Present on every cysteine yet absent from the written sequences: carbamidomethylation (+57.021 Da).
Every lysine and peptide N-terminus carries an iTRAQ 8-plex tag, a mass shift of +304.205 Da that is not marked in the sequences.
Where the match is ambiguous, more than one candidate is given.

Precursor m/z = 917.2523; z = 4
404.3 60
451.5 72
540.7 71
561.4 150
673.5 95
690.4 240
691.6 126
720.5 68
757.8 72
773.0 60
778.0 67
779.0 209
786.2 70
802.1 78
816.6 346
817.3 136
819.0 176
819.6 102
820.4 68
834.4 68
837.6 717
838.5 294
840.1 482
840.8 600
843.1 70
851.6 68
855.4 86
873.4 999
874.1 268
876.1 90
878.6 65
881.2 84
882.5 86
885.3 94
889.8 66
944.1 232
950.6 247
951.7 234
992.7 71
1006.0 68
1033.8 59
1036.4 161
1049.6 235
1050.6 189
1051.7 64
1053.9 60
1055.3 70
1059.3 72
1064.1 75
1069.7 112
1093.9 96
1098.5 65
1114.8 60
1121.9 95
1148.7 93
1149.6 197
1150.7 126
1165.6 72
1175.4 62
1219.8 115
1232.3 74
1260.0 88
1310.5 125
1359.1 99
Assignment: VKEDEDDKTVM(ox)DLAVVLFETATLR
Confidence: 99%
Modifications: oxidation on M11
Calculated mass: 3665.0002 Da
Matched intensity: 47%
Bond coverage: 11 of 23
Order not shown by the fragments: K2-D7, K8-D12, A21-R24
What each peak is:
561.4	y_5
690.4	y_6 +E
837.6	y_7 +F
950.6	y_8 +L
1049.6	y_9 +V
1148.7	y_10 +V
1219.8	y_11 +A
404.3	b_1 +V
720.5	b_7++
779.0	b_12+++
816.6	b_13+++ +L
1260.0	b_14++ +A
873.4	b_15+++ +V
1359.1	b_16++ +V
1069.7	b_20+++
673.5	y_6-NH3
819.6	b_2-NH3
691.6	y_6 M+1
838.5	y_7 M+1
1050.6	y_9 M+1

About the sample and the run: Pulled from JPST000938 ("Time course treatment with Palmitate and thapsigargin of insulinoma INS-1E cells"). The biological source of the sample is Rattus rattus. Recorded for this sample: material: INS-1E insulinoma cells; strain: INS-1E. Cleaved with trypsin. MS instrument: LTQ Orbitrap Velos | fragmentation: CID. Fragments were measured at unit resolution, so match them within 0.5 m/z.